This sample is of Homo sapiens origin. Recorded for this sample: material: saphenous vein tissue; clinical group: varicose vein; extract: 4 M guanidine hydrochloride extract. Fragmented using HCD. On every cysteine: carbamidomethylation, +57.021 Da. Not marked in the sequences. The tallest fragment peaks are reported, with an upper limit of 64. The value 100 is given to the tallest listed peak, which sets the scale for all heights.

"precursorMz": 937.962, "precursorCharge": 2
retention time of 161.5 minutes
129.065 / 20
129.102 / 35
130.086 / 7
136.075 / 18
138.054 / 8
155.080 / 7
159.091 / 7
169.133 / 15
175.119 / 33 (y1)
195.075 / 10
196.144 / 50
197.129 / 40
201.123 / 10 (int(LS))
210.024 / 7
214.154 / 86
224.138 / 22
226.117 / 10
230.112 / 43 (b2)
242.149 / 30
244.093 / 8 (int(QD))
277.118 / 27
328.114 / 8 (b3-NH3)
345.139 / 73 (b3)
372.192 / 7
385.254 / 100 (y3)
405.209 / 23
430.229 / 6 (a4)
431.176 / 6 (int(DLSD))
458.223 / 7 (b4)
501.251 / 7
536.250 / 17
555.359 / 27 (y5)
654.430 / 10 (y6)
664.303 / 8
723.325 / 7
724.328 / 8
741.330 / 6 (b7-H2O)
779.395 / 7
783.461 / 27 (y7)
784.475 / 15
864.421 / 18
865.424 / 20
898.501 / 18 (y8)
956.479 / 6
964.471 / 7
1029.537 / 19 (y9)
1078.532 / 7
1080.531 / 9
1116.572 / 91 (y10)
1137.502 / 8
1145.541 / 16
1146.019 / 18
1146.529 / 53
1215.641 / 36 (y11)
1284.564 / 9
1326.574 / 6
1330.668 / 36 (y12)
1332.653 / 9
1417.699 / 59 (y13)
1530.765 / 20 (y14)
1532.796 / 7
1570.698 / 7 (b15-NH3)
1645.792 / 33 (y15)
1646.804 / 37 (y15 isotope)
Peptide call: TQDLSDVSMDEVGIPLR - 0.99
Modifications: none | Residues whose order the peaks leave open: T1-Q2, G13-I14, P15-L16